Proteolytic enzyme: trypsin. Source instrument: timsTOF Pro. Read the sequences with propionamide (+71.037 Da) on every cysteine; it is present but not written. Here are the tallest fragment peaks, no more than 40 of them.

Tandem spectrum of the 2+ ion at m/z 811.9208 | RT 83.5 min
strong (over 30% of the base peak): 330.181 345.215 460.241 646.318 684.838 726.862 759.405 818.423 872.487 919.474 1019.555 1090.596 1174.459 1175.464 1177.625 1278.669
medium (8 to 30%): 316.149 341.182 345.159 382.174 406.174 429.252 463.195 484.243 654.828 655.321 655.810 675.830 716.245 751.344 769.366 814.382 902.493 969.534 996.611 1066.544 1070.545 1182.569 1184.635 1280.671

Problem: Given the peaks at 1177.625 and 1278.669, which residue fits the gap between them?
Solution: The gap comes to 101.044. The residue that fits is threonine (T), residue mass 101.048.

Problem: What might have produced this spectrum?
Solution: VACTSAFLLWDPTK [confident, 99%]

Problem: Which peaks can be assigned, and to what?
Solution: 345.215 -> y3; 460.241 -> y4; 646.318 -> y5; 759.405 -> y6; 872.487 -> y7; 1019.555 -> y8; 1090.596 -> y9; 1177.625 -> y10; 1278.669 -> y11; 726.862 -> y12²⁺; 345.159 -> b3; 751.344 -> b7

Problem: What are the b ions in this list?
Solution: b3 and b7.

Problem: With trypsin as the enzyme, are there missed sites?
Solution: Count: 0.

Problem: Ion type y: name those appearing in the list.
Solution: y3, y4, y5, y6, y7, y8, y9, y10, y11 and y12.